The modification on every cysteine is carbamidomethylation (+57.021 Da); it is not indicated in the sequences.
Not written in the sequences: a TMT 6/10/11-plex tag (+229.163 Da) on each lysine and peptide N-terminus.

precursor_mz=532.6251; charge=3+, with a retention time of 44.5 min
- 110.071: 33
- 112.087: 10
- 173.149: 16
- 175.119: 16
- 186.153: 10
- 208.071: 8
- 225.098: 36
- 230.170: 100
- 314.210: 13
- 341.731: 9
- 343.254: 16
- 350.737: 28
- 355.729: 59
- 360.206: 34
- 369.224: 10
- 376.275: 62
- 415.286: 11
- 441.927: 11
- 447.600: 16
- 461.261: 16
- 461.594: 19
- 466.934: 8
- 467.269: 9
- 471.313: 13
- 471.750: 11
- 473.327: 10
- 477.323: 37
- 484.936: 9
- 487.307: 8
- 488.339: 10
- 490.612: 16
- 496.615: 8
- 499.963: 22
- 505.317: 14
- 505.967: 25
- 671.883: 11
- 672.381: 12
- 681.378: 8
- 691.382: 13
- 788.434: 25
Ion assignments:
imm. R-NH3	112.087
tag ion	230.170
b3^2	314.210
b1	343.254
b4-H3PO4^2	355.729
y1	376.275
b2	471.313
y2-H2O	487.307
precursor-H3PO4^3	499.963
y2	505.317
y4	691.382
y5	788.434
Putative peptide: LQRT(ph)PGEEK
Estimated probability: 0.99
Could also be: none in contention
Modified residues: phosphorylation on T4 | Formula: C60[13C]8H117N16[15N]2O23P | Calculated mass: 1594.8486 Da | Precursor error: +3.1 ppm | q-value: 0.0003 | Neutral mass: 1594.853 Da | Residues the ladder does not order: G6-E7

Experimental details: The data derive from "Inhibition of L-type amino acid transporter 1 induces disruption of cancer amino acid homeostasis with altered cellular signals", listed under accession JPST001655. Organism(s): Homo sapiens. The proteins underwent trypsin digestion. The instrument was Q Exactive.